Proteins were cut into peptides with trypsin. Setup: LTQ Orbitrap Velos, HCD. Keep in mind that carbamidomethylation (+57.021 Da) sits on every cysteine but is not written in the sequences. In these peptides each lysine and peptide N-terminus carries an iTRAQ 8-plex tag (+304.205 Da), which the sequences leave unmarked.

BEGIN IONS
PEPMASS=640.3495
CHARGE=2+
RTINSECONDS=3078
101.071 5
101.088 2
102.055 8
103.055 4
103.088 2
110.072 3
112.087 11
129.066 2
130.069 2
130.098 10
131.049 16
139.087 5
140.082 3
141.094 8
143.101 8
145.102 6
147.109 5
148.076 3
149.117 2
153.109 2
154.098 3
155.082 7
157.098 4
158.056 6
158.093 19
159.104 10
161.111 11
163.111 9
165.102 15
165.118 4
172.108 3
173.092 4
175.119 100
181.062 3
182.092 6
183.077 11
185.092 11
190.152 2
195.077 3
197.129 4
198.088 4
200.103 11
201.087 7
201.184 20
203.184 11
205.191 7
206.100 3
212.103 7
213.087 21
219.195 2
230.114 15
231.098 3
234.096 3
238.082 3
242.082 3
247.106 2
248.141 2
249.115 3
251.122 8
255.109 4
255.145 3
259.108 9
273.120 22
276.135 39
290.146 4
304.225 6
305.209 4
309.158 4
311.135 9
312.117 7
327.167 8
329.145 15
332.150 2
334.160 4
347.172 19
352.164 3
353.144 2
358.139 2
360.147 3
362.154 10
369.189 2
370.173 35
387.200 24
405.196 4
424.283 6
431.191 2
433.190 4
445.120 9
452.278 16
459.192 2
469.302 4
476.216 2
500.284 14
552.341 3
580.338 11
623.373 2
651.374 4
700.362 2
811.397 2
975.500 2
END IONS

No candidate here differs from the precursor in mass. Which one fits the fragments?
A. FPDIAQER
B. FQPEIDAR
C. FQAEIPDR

FQAEIPDR, choice C.

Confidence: near certain
Identified fragments:
y1: 175.119
y3-NH3: 370.173
y3: 387.200
y2-NH3: 273.120
y1-NH3: 158.093
b1: 452.278
int QAE: 329.145
y4: 500.284
b2: 580.338
imm R-NH3: 112.087
int QAE-H2O: 311.135
imm E: 102.055
a1: 424.283
imm Q: 101.071
tag ion: 305.209
b3: 651.374
y2: 290.146
a2: 552.341
y7-NH3: 811.397
y6: 700.362
y3-H2O: 369.189
a3: 623.373